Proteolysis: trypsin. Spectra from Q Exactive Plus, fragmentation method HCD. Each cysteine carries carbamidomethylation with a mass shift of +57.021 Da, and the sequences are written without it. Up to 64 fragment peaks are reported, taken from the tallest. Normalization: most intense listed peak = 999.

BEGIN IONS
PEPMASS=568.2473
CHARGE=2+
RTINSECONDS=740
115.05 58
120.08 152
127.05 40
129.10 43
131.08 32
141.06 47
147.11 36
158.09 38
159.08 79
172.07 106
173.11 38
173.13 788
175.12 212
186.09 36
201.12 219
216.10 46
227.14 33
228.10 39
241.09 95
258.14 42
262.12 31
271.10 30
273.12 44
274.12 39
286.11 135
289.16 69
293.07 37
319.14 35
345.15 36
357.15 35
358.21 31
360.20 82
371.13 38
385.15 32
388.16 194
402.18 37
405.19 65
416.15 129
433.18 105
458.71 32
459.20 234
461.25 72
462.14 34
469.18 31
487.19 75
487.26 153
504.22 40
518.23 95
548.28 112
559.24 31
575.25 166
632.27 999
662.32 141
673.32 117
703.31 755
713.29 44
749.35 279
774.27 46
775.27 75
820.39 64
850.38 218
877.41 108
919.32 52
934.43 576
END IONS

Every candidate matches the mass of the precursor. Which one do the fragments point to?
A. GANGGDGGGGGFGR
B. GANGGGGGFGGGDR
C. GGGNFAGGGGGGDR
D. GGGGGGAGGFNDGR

The answer is C. Matched b and y ions stand at 3 for A, 3 for B, 11 for C and 5 for D.

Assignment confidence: firm, 99%
What each peak is: 115.05 b2 | 120.08 imm F | 158.09 y1-NH3 | 172.07 b3 | 175.12 y1 | 186.09 internal AGG | 262.12 internal NF | 273.12 y2-NH3 | 286.11 b4 | 319.14 internal GNF | 405.19 a5 | 416.15 b5-NH3 | 433.18 b5 | 487.19 b6-NH3 | 504.22 b6 | 518.23 y6 | 559.24 precursor-H2O^2 | 575.25 y7 | 632.27 y8 | 703.31 y9 | 850.38 y10